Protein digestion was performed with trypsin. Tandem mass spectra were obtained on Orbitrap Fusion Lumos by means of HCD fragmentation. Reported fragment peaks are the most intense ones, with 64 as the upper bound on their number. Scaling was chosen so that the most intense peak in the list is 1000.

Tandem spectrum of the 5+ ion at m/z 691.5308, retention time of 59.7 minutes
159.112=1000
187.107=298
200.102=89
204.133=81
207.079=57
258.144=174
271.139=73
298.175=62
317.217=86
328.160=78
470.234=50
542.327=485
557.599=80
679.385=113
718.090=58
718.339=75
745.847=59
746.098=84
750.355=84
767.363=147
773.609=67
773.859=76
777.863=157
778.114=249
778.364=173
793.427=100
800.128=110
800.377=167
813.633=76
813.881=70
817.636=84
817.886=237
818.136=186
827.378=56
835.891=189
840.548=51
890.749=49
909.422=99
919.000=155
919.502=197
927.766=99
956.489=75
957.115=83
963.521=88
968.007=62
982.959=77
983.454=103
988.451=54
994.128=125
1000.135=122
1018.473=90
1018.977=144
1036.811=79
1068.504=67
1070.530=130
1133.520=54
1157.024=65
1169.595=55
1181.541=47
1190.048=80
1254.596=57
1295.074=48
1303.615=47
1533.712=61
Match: SVAAQQAQYKDQ[Deamidated]VAFFHGC[Carbamidomethyl]FVNYNHPQLGK (50%) / SVAAQQ[Deamidated]AQYKDQVAFFHGC[Carbamidomethyl]FVNYNHPQLGK (5%) / SVAAQ[Deamidated]QAQYKDQVAFFHGC[Carbamidomethyl]FVNYNHPQLGK (5%) / SVAAQQAQ[Deamidated]YKDQVAFFHGC[Carbamidomethyl]FVNYNHPQLGK (5%)
Marked peaks (first sequence): 204.133: y2, 317.217: y3, 159.112: y3^2, 542.327: y5, 679.385: y6, 793.427: y7, 956.489: y8, 1070.530: y9, 1169.595: y10, 1533.712: y13, 767.363: y13^2, 835.891: y14^2, 557.599: y14^3, 909.422: y15^2, 982.959: y16^2, 1018.473: y17^2, 1190.048: y20^2, 890.749: y22^3, 957.115: y24^3, 187.107: b2, 258.144: b3, 470.234: y8-NH3^2, 827.378: y14-NH3^2, 1181.541: y20-NH3^2, 200.102: int(AQ), 271.139: int(AAQ), 328.160: int(AQQ), 983.454: y16^2 iso1, 1018.977: y17^2 iso1